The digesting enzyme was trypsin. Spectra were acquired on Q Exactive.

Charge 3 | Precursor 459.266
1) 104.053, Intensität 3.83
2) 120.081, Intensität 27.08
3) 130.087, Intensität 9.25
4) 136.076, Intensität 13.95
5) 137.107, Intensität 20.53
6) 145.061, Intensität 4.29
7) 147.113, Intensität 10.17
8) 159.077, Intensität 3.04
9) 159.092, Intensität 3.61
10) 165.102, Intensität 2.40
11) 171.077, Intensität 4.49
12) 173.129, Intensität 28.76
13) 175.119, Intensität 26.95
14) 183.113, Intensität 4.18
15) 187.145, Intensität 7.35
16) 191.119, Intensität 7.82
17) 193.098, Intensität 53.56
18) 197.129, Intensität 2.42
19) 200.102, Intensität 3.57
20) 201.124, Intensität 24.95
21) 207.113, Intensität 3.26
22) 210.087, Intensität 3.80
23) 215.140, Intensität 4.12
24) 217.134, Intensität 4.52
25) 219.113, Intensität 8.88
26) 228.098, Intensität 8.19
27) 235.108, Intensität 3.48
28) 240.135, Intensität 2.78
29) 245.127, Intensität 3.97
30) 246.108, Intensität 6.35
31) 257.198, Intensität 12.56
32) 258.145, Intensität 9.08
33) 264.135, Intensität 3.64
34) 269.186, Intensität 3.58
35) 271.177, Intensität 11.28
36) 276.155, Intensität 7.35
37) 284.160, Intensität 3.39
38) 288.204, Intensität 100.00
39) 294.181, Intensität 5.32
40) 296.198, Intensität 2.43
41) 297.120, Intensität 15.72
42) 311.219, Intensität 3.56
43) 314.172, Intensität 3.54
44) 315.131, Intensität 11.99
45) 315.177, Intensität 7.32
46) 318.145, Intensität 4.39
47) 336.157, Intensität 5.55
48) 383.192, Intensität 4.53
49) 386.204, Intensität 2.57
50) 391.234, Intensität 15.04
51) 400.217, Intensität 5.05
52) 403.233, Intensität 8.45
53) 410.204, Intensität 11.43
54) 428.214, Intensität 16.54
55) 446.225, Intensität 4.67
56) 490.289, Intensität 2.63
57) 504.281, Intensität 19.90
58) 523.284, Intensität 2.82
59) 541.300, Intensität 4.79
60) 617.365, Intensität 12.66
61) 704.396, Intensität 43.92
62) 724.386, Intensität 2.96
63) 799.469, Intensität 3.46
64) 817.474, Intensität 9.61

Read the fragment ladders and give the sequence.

The precursor is at m/z 459.266, its charge is 3+, and its neutral mass is 1374.776 Da.

y ladder from the C-terminus, baseline water + proton = 19.018:
y1 175.119: +156.101 = R
y2 288.204: +113.085 = L/I
y3 403.233: +115.029 = D
y4 504.281: +101.048 = T
y5 617.365: +113.084 = L/I
y6 704.396: +87.031 = S
y7 817.474: +113.078 = L/I
Gap between the last y ion and the whole peptide (MH+): 558.31 = an open gap

For the b series, read from the N-terminus and start from a proton (1.007):
b2 201.124: +200.117 = maybe L/I + S, or T + V; order not shown
b3 258.145: +57.021 = G
b5 446.225: +188.080 = maybe G + M, or S + T; order not shown

Between the cleavages of b 446.225 and y 817.474, by the precursor mass: 113.09 = L/I

Putting the steps together: [200.117]G[188.080]LLSLTDLR. This is not a full sequence. Each L may be isoleucine.

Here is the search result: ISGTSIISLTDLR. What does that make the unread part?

Gap 200.117 -> IS (200.116)
Gap 188.080 -> TS (188.080)
Peptide mass: 1374.772 Da (calculated).

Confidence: 99%
Ions assigned:
* 145.061 = int SG
* 159.077 = int GT
* 173.129 = a2
* 175.119 = y1
* 183.113 = b2-H2O
* 187.145 = int LT-CO
* 197.129 = int LT-H2O
* 201.124 = b2
* 215.140 = int LT
* 228.098 = int SGT-H2O
* 240.135 = b3-H2O
* 246.108 = int SGT
* 258.145 = b3
* 271.177 = y2-NH3
* 288.204 = y2
* 386.204 = y3-NH3
* 403.233 = y3
* 428.214 = b5-H2O
* 446.225 = b5
* 504.281 = y4
* 541.300 = b6-H2O
* 617.365 = y5
* 704.396 = y6
* 799.469 = y7-H2O
* 817.474 = y7